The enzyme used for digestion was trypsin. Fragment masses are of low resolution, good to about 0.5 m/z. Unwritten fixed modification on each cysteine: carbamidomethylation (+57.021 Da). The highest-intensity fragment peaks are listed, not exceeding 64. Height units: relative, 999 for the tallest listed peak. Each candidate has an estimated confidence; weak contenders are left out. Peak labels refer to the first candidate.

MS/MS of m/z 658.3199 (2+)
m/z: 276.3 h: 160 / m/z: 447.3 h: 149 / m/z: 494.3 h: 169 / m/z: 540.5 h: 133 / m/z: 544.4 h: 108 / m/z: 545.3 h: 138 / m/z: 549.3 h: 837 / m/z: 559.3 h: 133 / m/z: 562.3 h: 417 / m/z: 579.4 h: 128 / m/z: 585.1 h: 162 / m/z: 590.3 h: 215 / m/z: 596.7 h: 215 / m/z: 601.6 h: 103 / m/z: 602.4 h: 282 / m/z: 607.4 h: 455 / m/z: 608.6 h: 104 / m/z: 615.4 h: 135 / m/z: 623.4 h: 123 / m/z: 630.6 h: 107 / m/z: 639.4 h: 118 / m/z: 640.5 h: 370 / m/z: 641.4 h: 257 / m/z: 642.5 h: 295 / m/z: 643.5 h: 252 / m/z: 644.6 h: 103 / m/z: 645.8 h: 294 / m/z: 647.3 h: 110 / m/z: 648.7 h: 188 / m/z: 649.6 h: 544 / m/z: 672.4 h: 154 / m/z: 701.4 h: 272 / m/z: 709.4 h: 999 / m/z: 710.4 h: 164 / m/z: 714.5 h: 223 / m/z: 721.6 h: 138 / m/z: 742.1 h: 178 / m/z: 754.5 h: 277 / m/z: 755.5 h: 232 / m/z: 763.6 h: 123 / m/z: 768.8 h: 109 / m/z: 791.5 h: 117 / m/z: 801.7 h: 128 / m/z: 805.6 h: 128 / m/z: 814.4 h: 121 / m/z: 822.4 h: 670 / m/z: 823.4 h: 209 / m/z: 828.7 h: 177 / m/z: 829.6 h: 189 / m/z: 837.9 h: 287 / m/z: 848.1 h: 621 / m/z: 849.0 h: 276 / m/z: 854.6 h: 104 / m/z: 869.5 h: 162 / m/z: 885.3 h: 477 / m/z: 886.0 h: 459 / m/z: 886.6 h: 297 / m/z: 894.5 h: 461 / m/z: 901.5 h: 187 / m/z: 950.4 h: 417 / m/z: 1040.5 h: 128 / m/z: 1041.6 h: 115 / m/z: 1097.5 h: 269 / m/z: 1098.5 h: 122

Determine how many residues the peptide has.
The peptide has 11 residues.

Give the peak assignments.
y4 447.3 | b4 494.3 | y9++ 549.3 | y5 562.3 | a5 579.4 | b5-NH3 590.3 | b5 607.4 | b5 isotope 608.6 | p-H2O++ 649.6 | y6 709.4 | y6 isotope 710.4 | b6 754.5 | y7 822.4 | y7 isotope 823.4 | b7 869.5 | y8 950.4 | y9 1097.5 | y9 isotope 1098.5

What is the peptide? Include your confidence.
- FAFQLFDEGNK: 0.99

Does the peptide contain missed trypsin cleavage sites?
Missed sites: 0.

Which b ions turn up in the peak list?
b4, b5, b6 and b7.

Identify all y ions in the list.
y4, y5, y6, y7, y8 and y9.

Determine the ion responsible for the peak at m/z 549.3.
m/z: 549.3 | Ion: y9++ | Description: the last 9 residues (FQLFDEGNK), charge 2+